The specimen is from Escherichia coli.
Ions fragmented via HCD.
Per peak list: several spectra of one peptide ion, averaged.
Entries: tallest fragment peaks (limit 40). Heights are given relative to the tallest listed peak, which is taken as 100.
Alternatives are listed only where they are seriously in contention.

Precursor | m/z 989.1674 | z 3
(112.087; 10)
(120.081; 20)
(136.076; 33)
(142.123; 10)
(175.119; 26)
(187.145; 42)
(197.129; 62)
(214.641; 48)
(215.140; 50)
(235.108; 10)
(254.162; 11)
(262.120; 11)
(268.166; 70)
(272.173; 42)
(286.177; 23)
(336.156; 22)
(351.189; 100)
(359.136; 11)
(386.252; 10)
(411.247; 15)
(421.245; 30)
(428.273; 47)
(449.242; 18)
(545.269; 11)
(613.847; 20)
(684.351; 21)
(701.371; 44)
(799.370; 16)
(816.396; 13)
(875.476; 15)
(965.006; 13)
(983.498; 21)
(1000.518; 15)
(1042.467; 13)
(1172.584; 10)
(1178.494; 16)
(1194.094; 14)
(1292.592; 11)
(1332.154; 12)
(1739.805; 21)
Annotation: [(175.119, "y1 +R"), (272.173, "y2 +P"), (428.273, "y3 +R"), (214.641, "y3^2"), (701.371, "y6 +GTD"), (351.189, "y6^2"), (816.396, "y7 +D"), (1000.518, "y9 +AI"), (613.847, "y11^2 +II"), (215.140, "b2 +IT"), (286.177, "b3 +A"), (449.242, "b4 +Y"), (1042.467, "b9"), (1739.805, "b17"), (254.162, "y2-H2O"), (411.247, "y3-NH3"), (684.351, "y6-NH3"), (799.370, "y7-NH3"), (1332.154, "y25-NH3^2"), (197.129, "b2-H2O"), (268.166, "b3-H2O"), (187.145, "a2"), (421.245, "a4"), (983.498, "precursor-NH3^3"), (235.108, "int. AY"), (336.156, "int. TAY"), (112.087, "immonium R-NH3"), (136.076, "immonium Y")]
Match: ITAYIEDVDALAQAGADIIAIDGTDRPR with a sodium ion in place of a proton (+21.982 Da) (unlocalised) (probable, 90%)
Protein: Putative N-acetylmannosamine-6-phosphate 2-epimerase (nanE, P0A761)
Species: Escherichia coli